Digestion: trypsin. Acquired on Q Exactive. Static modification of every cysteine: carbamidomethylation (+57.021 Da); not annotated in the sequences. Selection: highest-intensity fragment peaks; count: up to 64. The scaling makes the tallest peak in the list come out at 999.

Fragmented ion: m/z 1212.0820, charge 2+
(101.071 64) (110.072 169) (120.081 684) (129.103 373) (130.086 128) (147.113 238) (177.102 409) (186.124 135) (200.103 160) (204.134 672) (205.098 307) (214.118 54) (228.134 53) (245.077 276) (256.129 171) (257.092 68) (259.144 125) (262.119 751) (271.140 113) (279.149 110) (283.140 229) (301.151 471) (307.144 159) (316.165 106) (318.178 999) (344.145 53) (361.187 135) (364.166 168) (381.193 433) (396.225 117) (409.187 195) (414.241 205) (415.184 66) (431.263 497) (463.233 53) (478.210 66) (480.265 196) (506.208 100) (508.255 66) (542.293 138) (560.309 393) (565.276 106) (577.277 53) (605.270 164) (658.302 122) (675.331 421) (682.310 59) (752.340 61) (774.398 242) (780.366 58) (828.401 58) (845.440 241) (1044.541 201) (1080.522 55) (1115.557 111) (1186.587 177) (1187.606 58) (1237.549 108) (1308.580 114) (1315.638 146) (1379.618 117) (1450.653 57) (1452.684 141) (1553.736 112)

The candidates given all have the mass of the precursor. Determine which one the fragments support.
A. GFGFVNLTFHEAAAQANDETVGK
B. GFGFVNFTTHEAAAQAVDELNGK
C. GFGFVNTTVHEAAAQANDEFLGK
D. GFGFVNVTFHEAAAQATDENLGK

Answer: B
Counting the matched b and y ions gives 6 for A, 22 for B, 6 for C and 9 for D.

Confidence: 99%
Fragment matches: y3 at 318.178; b3 at 262.119; imm. F at 120.081; y2 at 204.134; y4 at 431.263; y3-NH3 at 301.151; a4 at 381.193; y6 at 675.331; a2 at 177.102; y5 at 560.309; y1-H2O at 129.103; b2 at 205.098; internal-DE at 245.077; y7 at 774.398; y8 at 845.440; y1 at 147.113; y4-NH3 at 414.241; y10 at 1044.541; b4 at 409.187; y12 at 1186.587; imm. H at 110.072; b6-NH3 at 605.270; internal-AQ at 200.103; y13 at 1315.638; y14 at 1452.684; y5-H2O at 542.293; internal-FVN at 361.187; y2-H2O at 186.124; y1-NH3 at 130.086; y6-NH3 at 658.302; b13 at 1379.618; b12 at 1308.580; internal-AAQ at 271.140; y15 at 1553.736; y11 at 1115.557; b11 at 1237.549; b5 at 508.255; internal-AVDE at 415.184; imm. Q at 101.071; b7-NH3 at 752.340; y8-NH3 at 828.401; b14 at 1450.653; internal-VN at 214.118; internal-VDE at 344.145; internal-LN at 228.134